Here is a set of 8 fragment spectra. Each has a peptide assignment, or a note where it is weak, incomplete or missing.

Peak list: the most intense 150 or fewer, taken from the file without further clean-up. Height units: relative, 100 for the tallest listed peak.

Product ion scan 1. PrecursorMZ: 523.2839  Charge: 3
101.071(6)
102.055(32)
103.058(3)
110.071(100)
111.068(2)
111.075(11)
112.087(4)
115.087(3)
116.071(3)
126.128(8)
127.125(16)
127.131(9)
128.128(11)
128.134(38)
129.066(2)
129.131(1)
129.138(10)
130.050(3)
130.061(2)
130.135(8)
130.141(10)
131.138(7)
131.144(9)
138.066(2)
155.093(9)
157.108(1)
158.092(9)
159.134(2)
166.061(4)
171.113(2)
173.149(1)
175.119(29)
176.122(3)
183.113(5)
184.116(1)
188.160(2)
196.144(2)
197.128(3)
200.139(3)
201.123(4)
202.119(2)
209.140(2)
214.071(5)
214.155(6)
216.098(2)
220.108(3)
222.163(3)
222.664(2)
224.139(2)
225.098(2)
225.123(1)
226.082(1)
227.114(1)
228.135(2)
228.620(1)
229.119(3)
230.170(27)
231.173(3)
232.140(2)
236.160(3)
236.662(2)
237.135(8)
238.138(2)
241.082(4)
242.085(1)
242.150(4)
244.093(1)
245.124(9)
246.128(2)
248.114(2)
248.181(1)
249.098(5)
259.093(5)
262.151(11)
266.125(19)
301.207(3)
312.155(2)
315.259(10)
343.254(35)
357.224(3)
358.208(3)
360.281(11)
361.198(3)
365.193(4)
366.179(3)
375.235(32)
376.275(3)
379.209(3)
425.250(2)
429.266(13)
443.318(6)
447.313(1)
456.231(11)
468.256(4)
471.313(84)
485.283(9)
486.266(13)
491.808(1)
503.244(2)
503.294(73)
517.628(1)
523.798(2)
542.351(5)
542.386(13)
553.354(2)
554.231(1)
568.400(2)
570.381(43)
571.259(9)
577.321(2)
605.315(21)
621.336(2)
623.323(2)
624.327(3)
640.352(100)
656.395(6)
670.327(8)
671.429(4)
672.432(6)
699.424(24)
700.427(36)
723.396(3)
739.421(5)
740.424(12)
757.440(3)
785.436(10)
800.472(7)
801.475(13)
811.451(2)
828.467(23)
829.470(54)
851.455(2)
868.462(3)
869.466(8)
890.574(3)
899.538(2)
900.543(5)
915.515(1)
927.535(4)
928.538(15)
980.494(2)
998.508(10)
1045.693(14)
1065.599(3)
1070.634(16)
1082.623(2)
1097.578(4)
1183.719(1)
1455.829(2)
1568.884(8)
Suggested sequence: [TMT6plex]-AQLNELVN[Deamidated]SHGR
Match confidence: 95%
Other contenders: -
Interpreted peaks: 101.071: Q immonium; 102.055: E immonium; 103.058: E immonium 13C; 110.071: H immonium; 111.075: H immonium 13C; 112.087: R-17 immonium; 126.128: tag reporter; 127.125: tag reporter; 127.131: tag reporter; 128.128: tag reporter; 128.134: tag reporter; 129.131: tag reporter; 129.138: tag reporter; 130.135: tag reporter; 130.141: tag reporter; 131.138: tag reporter; 131.144: tag reporter; 157.108: y1-18; 158.092: y1-17; 175.119: y1; 176.122: y1 13C; 220.108: y4-17^2; 228.620: y4^2; 230.170: whole tag; 231.173: whole tag 13C; 232.140: y2; 301.207: b1; 429.266: b2; 456.231: y4; 542.351: b3; 554.231: y5-17; 571.259: y5; 656.395: b4; 670.327: y6; 757.440: a5; 785.436: b5

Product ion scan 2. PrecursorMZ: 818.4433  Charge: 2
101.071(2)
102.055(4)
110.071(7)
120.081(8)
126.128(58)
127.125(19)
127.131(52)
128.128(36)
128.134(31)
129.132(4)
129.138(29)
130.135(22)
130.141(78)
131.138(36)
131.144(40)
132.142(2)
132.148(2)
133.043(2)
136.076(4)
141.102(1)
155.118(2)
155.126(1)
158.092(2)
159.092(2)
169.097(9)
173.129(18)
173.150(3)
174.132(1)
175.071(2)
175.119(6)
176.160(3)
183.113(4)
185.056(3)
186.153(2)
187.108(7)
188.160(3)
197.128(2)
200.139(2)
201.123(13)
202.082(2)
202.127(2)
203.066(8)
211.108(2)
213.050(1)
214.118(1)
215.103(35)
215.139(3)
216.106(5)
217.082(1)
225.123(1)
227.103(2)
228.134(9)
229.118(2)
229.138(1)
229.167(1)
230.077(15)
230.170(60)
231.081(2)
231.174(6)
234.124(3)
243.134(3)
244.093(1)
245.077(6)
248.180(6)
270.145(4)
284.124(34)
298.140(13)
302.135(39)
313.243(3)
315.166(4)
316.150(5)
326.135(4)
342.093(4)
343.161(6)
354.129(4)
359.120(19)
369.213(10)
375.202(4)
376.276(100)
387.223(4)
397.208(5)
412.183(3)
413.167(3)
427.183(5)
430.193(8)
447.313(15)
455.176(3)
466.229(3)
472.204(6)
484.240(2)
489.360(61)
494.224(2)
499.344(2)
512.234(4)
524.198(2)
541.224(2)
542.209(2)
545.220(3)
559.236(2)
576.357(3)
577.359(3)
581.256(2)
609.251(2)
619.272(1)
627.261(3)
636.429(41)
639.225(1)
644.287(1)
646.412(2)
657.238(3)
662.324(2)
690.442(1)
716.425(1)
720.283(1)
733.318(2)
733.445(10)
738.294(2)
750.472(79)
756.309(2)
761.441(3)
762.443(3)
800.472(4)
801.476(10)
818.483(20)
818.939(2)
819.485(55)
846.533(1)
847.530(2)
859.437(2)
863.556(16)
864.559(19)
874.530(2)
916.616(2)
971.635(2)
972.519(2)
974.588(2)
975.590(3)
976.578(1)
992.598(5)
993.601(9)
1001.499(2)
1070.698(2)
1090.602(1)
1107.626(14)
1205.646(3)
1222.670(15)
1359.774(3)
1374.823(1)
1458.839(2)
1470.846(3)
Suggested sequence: VDSLNDEINFLK[TMT6plex]
Match confidence: 99%
Other contenders: -
Interpreted peaks: 102.055: E immonium; 120.081: F immonium; 126.128: tag reporter; 127.125: tag reporter; 127.131: tag reporter; 128.128: tag reporter; 128.134: tag reporter; 129.132: tag reporter; 129.138: tag reporter; 130.135: tag reporter; 130.141: tag reporter; 131.138: tag reporter; 131.144: tag reporter; 132.142: tag reporter 13C; 132.148: tag reporter 13C; 173.129: int SL-28; 174.132: int SL-28 13C; 175.071: int DS-28; 183.113: int SL-18; 185.056: int DS-18; 187.108: a2; 200.139: int LN-28; 201.123: int SL; 202.082: int ND-28; 202.127: int SL 13C; 203.066: int DS; 215.103: b2; 215.139: int EI-28; 216.106: b2 13C; 217.082: int DE-28; 225.123: int EI-18; 228.134: int LN; 229.138: int LN 13C; 230.077: int ND; 230.170: whole tag; 231.081: int ND 13C; 231.174: whole tag 13C; 243.134: int EI; 245.077: int DE; 284.124: b3-18; 298.140: int DSL-18; 302.135: b3; 315.166: int SLN; 316.150: int DSL; 343.161: int LND; 359.120: int NDE; 375.202: int INF; 376.276: y1; 397.208: b4-18; 430.193: int DSLN; 472.204: int LNDE; 489.360: y2; 512.234: b5-17; 627.261: b6-17; 636.429: y3; 644.287: b6; 733.445: y4-17; 750.472: y4; 756.309: b7-17; 846.533: y5-17; 863.556: y5; 974.588: y6-18; 992.598: y6; 1090.602: y7-17; 1107.626: y7

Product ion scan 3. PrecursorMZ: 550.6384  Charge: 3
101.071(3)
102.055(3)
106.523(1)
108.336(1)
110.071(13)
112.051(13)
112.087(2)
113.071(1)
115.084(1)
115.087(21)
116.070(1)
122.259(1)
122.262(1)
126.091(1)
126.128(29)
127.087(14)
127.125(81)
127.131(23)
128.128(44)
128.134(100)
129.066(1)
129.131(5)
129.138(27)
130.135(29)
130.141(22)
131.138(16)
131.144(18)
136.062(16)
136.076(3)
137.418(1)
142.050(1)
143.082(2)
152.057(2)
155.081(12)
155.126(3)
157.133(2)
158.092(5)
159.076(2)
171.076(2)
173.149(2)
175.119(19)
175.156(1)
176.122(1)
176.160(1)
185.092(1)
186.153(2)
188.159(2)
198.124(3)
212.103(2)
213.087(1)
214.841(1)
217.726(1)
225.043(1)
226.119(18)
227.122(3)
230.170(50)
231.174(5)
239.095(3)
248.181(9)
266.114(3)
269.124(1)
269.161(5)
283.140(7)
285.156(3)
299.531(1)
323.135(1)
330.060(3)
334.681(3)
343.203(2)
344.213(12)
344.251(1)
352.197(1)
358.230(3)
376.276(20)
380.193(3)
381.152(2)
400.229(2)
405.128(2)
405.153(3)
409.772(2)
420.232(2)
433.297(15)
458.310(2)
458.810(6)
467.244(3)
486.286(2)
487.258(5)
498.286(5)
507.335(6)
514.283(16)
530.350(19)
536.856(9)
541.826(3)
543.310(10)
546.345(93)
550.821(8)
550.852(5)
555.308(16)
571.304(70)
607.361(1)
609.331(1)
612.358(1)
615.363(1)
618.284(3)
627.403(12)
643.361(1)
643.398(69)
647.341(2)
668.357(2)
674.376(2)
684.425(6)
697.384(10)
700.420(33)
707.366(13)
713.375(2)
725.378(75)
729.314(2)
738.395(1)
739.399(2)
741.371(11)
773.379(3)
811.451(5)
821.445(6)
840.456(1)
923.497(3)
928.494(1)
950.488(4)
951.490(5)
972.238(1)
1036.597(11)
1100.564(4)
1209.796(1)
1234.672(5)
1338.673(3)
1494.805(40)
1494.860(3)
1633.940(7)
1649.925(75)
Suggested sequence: [TMT6plex]-GGP[Oxidation]GGPGPQGPP[Oxidation]GK[TMT6plex]
Match confidence: 60%
Other contenders: [TMT6plex]-GGPGGP[Oxidation]GPQGPP[Oxidation]GK[TMT6plex] (10%); none of these (30%)
Interpreted peaks (best match): 101.071: Q immonium; 126.128: tag reporter; 127.087: int GP-28; 127.125: tag reporter; 127.131: tag reporter; 128.128: tag reporter; 128.134: tag reporter; 129.131: tag reporter; 129.138: tag reporter; 130.135: tag reporter; 130.141: tag reporter; 131.138: tag reporter; 131.144: tag reporter; 143.082: int GP[Oxidation]-28; 155.081: int GP; 171.076: int GP[Oxidation]; 198.124: int PQ-28; 212.103: int GGP; 226.119: int PQ; 227.122: int PQ 13C; 230.170: whole tag; 231.174: whole tag 13C; 269.124: int GGPG; 283.140: int GPQ; 344.213: b2; 376.276: y1; 380.193: int PGPQ; 433.297: y2; 486.286: a4; 514.283: b4; 543.310: a5; 546.345: y3; 571.304: b5; 643.398: y4; 668.357: b6; 697.384: a7; 700.420: y5; 707.366: b7-18; 725.378: b7; 811.451: y6-17; 950.488: b9; 951.490: b9 13C

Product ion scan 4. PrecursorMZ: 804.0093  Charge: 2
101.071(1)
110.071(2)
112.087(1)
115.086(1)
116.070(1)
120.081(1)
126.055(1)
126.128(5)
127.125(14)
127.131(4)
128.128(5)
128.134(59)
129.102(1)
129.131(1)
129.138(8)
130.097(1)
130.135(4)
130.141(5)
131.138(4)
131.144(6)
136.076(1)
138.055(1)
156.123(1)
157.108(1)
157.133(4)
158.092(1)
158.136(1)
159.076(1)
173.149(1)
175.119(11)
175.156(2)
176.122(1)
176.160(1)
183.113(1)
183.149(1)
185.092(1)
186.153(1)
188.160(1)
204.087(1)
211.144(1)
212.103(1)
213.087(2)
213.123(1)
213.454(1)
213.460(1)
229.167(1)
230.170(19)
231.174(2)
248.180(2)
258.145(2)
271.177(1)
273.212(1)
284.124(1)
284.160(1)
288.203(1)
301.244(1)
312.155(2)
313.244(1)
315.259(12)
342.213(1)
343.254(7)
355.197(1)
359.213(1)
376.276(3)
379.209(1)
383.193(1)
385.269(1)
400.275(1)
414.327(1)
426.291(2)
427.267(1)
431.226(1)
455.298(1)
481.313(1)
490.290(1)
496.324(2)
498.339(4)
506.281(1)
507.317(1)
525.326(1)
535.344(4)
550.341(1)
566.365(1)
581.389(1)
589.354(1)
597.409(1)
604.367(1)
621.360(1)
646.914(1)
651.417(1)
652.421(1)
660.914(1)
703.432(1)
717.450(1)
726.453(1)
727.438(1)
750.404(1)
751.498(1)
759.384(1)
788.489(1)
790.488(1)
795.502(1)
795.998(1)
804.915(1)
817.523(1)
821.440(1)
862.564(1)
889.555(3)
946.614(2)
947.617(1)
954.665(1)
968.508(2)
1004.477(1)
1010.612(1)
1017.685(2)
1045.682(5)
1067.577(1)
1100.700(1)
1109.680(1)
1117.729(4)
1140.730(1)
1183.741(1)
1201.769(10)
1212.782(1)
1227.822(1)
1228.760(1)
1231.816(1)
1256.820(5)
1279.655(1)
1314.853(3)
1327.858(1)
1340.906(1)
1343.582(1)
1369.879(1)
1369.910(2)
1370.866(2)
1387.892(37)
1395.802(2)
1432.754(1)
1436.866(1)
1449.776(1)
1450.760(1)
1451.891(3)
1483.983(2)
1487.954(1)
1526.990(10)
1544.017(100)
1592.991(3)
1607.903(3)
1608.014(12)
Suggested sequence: [TMT6plex]-IM[Oxidation]YK[TMT6plex]VPLIR
Match confidence: 90%
Other contenders: -
Interpreted peaks: 112.087: R-17 immonium; 126.128: tag reporter; 127.125: tag reporter; 127.131: tag reporter; 128.128: tag reporter; 128.134: tag reporter; 129.131: tag reporter; 129.138: tag reporter; 130.135: tag reporter; 130.141: tag reporter; 131.138: tag reporter; 131.144: tag reporter; 136.076: Y immonium; 157.108: y1-18; 158.092: y1-17; 175.119: y1; 176.122: y1 13C; 230.170: whole tag; 231.174: whole tag 13C; 271.177: y2-17; 288.203: y2; 315.259: a1; 343.254: b1; 426.291: b2-64; 481.313: y4-17; 490.290: b2; 498.339: y4; 589.354: b3-64; 597.409: y5; 795.502: p-17^2; 946.614: b4-64; 947.617: b4-64 13C; 954.665: y6; 1010.612: b4; 1045.682: b5-64; 1100.700: y7-17; 1109.680: b5; 1117.729: y7

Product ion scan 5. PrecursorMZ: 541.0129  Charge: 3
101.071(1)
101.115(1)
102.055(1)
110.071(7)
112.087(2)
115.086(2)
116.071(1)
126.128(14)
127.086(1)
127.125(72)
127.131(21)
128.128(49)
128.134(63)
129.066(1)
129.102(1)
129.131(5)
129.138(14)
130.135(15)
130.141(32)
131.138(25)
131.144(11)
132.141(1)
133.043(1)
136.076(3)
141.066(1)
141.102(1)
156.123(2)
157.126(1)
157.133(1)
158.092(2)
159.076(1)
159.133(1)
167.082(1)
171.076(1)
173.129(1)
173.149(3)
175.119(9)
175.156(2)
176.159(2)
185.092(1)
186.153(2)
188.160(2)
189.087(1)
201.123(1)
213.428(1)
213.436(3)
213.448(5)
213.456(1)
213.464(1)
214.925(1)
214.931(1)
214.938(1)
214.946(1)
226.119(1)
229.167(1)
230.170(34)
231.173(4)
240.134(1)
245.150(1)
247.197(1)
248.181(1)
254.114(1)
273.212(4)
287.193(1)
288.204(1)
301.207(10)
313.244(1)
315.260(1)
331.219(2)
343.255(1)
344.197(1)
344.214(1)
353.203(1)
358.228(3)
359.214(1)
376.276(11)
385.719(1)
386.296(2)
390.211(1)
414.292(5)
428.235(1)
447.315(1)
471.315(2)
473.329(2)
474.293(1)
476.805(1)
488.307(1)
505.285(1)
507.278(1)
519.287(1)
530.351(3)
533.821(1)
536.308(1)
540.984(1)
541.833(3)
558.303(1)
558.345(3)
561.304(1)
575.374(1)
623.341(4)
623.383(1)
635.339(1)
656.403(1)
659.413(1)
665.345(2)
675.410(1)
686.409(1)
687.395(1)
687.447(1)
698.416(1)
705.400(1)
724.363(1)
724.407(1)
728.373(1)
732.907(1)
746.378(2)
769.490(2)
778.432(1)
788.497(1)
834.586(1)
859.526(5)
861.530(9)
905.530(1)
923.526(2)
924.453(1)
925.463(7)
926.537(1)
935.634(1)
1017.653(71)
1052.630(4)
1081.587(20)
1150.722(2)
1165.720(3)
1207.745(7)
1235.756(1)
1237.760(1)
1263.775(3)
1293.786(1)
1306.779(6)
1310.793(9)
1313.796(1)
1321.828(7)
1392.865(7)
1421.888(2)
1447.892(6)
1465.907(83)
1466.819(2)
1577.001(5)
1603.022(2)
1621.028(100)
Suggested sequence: [TMT6plex]-AIGSQTTK[TMT6plex]K[TMT6plex]
Match confidence: 90%
Other contenders: -
Interpreted peaks: 101.071: Q immonium; 126.128: tag reporter; 127.125: tag reporter; 127.131: tag reporter; 128.128: tag reporter; 128.134: tag reporter; 129.131: tag reporter; 129.138: tag reporter; 130.135: tag reporter; 130.141: tag reporter; 131.138: tag reporter; 131.144: tag reporter; 132.141: tag reporter 13C; 230.170: whole tag; 231.173: whole tag 13C; 273.212: a1; 301.207: b1; 376.276: y1; 386.296: a2; 414.292: b2; 471.315: b3; 530.351: a4; 558.345: b4; 623.383: b8^2; 686.409: b5; 834.586: y3; 935.634: y4; 1150.722: y6; 1207.745: y7; 1621.028: p

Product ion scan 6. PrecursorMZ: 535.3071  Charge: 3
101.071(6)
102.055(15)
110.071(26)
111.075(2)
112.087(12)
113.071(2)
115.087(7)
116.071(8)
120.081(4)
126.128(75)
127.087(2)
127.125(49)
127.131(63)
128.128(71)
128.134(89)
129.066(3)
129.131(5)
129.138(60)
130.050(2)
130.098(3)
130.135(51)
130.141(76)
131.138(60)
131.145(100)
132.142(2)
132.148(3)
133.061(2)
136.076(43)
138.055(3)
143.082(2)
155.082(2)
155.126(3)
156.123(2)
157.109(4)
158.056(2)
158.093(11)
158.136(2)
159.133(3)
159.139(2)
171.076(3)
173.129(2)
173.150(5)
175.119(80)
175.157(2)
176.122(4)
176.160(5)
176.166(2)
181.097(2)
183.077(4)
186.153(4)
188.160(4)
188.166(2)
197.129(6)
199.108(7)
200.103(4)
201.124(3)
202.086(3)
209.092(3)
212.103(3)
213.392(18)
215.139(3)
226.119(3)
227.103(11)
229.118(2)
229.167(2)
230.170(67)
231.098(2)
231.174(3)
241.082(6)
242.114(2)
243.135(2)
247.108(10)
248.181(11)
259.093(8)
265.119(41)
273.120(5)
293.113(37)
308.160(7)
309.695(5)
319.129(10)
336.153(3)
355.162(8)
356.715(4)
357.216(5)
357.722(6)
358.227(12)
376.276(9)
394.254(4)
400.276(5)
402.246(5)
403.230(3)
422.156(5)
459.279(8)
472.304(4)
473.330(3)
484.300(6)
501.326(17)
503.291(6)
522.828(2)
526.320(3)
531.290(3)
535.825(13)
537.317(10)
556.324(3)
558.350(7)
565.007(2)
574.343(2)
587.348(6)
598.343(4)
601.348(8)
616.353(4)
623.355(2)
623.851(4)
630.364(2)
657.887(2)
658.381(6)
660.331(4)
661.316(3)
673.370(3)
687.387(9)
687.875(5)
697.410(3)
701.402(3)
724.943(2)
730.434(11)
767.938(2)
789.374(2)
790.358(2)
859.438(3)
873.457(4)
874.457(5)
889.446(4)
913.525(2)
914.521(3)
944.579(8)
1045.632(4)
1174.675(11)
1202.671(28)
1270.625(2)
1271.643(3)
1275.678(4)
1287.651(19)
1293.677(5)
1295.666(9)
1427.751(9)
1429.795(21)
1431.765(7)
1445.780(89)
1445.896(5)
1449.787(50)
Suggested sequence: [TMT6plex]-QK[TMT6plex]VEEELN[Deamidated]R
Match confidence: 80%
Other contenders: none of these (20%)
Interpreted peaks: 101.071: Q immonium; 102.055: E immonium; 112.087: R-17 immonium; 126.128: tag reporter; 127.125: tag reporter; 127.131: tag reporter; 128.128: tag reporter; 128.134: tag reporter; 129.131: tag reporter; 129.138: tag reporter; 130.135: tag reporter; 130.141: tag reporter; 131.138: tag reporter; 131.145: tag reporter; 132.142: tag reporter 13C; 132.148: tag reporter 13C; 157.109: y1-18; 158.093: y1-17; 175.119: y1; 176.122: y1 13C; 230.170: whole tag; 231.174: whole tag 13C; 273.120: y2-17; 358.227: b1; 403.230: y3; 472.304: b4^2; 601.348: b6^2; 623.851: y8^2; 657.887: b7^2; 661.316: y5; 790.358: y6; 1429.795: b8

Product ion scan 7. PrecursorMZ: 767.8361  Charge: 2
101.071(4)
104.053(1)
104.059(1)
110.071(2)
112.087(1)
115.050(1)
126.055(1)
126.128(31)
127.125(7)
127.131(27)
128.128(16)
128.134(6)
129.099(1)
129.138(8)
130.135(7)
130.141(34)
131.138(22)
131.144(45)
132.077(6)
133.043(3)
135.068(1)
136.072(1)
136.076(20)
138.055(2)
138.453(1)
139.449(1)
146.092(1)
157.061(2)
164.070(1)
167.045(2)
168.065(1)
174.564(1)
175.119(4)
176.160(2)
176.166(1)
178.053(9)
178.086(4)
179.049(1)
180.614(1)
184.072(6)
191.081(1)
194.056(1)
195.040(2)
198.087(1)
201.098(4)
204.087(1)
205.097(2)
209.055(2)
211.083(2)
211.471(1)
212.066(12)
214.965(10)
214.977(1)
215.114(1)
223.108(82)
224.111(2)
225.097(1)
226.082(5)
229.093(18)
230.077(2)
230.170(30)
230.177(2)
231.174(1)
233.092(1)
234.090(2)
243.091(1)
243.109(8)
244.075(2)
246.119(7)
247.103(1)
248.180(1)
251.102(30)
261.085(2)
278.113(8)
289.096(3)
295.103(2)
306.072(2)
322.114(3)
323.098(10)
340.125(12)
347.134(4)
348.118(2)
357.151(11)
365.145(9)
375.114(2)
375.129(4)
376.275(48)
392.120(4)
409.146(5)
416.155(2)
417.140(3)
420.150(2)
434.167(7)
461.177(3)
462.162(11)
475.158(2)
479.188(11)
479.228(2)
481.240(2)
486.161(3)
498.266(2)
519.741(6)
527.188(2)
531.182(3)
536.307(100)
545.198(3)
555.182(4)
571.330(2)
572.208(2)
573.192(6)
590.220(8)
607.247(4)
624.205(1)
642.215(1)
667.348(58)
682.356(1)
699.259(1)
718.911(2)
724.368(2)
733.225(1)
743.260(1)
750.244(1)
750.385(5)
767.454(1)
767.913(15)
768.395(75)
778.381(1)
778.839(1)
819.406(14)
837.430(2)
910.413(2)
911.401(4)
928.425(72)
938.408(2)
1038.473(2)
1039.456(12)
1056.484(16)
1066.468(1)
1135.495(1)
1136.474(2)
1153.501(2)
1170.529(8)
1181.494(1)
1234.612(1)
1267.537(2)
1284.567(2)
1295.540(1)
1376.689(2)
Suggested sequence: SYNNQC[Carbamidomethyl]TMC[Carbamidomethyl]K[TMT6plex]
Match confidence: 99%
Other contenders: -
Interpreted peaks: 101.071: Q immonium; 104.053: M immonium; 126.128: tag reporter; 127.125: tag reporter; 127.131: tag reporter; 128.128: tag reporter; 128.134: tag reporter; 129.138: tag reporter; 130.135: tag reporter; 130.141: tag reporter; 131.138: tag reporter; 131.144: tag reporter; 133.043: C(cam) immonium; 136.076: Y immonium; 201.098: int NN-28; 215.114: int NQ-28; 223.108: a2; 224.111: a2 13C; 229.093: int NN; 230.170: whole tag; 231.174: whole tag 13C; 233.092: b2-18; 243.109: int NQ; 251.102: b2; 278.113: int YN; 289.096: int QC[Carbamidomethyl]; 347.134: b3-18; 348.118: b3-17; 357.151: int NNQ; 365.145: b3; 376.275: y1; 461.177: b4-18; 462.162: b4-17; 479.188: b4; 519.741: y6-18^2; 536.307: y2; 590.220: b5-17; 607.247: b5; 667.348: y3; 750.244: b6-17; 750.385: y4-18; 910.413: y5-18; 911.401: y5-17; 928.425: y5; 1038.473: y6-18; 1039.456: y6-17; 1056.484: y6; 1153.501: y7-17; 1170.529: y7; 1267.537: y8-17; 1284.567: y8

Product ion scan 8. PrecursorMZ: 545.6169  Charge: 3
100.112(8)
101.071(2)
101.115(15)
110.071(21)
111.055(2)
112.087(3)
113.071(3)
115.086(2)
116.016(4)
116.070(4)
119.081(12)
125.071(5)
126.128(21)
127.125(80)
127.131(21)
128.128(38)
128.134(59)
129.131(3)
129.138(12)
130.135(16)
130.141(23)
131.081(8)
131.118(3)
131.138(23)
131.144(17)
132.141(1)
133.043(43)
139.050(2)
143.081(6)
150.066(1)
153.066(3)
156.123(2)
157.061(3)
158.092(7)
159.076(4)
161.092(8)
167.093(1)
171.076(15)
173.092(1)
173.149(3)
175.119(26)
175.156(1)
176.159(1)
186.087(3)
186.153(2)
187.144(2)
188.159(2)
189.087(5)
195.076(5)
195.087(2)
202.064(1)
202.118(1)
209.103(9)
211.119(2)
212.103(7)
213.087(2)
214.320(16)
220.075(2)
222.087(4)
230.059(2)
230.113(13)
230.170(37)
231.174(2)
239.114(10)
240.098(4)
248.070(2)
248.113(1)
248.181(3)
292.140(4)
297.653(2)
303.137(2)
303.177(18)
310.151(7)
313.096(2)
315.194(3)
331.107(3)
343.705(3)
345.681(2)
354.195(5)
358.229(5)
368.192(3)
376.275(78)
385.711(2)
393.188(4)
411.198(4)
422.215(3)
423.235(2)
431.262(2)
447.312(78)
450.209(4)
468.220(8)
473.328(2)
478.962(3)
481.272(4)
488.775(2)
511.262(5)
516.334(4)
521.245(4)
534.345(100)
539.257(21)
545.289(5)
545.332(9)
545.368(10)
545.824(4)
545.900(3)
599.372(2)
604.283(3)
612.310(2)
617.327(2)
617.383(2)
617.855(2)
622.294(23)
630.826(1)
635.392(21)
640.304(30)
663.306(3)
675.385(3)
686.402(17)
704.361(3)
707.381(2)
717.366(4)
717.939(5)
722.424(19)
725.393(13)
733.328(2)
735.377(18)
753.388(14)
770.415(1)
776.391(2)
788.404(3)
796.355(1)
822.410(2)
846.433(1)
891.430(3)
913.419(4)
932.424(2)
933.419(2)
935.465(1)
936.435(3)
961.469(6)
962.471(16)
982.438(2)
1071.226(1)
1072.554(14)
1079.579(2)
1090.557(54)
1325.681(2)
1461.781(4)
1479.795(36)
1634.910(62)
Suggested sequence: TQTHATLC[Carbamidomethyl]STSAK[TMT6plex]
Match confidence: 99%
Other contenders: -
Interpreted peaks: 101.071: Q immonium; 110.071: H immonium; 126.128: tag reporter; 127.125: tag reporter; 127.131: tag reporter; 128.128: tag reporter; 128.134: tag reporter; 129.131: tag reporter; 129.138: tag reporter; 130.135: tag reporter; 130.141: tag reporter; 131.081: int SA-28; 131.138: tag reporter; 131.144: tag reporter; 132.141: tag reporter 13C; 133.043: C(cam) immonium; 159.076: int SA; 161.092: int ST-28; 171.076: int ST-18; 173.092: int AT; 189.087: int ST; 202.118: a2; 209.103: int HA; 211.119: int TH-28; 212.103: b2-18; 213.087: b2-17; 220.075: int C[Carbamidomethyl]S-28; 230.059: int C[Carbamidomethyl]S-18; 230.113: b2; 230.170: whole tag; 231.174: whole tag 13C; 239.114: int TH; 248.070: int C[Carbamidomethyl]S; 292.140: int THA-18; 310.151: int THA; 368.192: b7-18^2; 376.275: y1; 411.198: int THAT; 423.235: int HATL; 447.312: y2; 450.209: b4-18; 468.220: b4; 511.262: a5; 516.334: y3-18; 521.245: b5-18; 534.345: y3; 539.257: b5; 612.310: a6; 617.383: y4-18; 622.294: b6-18; 635.392: y4; 640.304: b6; 722.424: y5; 725.393: a7; 735.377: b7-18; 753.388: b7; 913.419: b8; 982.438: b9-18

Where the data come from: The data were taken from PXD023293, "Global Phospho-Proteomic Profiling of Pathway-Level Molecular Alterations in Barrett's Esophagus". Species of origin: Homo sapiens. The proteins were cleaved with trypsin. The data come from Q Exactive HF-X. The peak lists were processed by MaxQuant, which moves fragments of known charge to their 1+ m/z.